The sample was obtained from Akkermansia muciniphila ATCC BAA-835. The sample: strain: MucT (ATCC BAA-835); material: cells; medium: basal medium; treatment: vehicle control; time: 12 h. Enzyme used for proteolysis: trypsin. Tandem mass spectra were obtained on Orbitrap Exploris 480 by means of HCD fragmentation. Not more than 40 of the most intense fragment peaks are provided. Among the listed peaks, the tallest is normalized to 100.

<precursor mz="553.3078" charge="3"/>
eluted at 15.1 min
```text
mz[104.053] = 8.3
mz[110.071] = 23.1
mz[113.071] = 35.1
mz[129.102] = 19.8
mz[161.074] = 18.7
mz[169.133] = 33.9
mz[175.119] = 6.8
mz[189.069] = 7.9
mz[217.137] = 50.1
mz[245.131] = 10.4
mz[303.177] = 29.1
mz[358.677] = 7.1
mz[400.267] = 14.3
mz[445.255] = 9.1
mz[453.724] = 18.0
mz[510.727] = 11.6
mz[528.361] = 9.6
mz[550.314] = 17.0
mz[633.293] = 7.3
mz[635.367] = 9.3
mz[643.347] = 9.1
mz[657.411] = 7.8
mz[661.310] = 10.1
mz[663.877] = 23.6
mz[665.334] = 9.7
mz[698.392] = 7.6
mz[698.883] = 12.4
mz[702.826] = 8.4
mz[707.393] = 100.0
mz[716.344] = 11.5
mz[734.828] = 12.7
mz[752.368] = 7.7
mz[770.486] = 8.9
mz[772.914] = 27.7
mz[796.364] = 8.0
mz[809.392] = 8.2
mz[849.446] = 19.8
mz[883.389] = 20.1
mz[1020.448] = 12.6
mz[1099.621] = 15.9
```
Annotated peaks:
400.267  y(3) +PRK
528.361  y(4) +K
770.486  y(6) +LE
1099.621  y(10)
550.314  y(10)++
635.367  y(12)++ +GL
663.877  y(13)++ +G
707.393  y(14)++ +S
772.914  y(15)++ +M
245.131  b(2) +IM
129.102  y(1)-H2O
698.392  y(14)-H2O++
698.883  y(14)-NH3++
217.137  a(2)
104.053  immonium M
Top candidate: IMSGGLGSNALEKPRK
Assignment confidence: confident, 99%
Modifications: none
Error: +2.1 ppm
Intensity explained: 49%
Bond coverage: 8 of 15
Observed mass: 1656.902 Da
Stretches of unproven order: G5-L6, G7-A10, L11-E12, P14-K16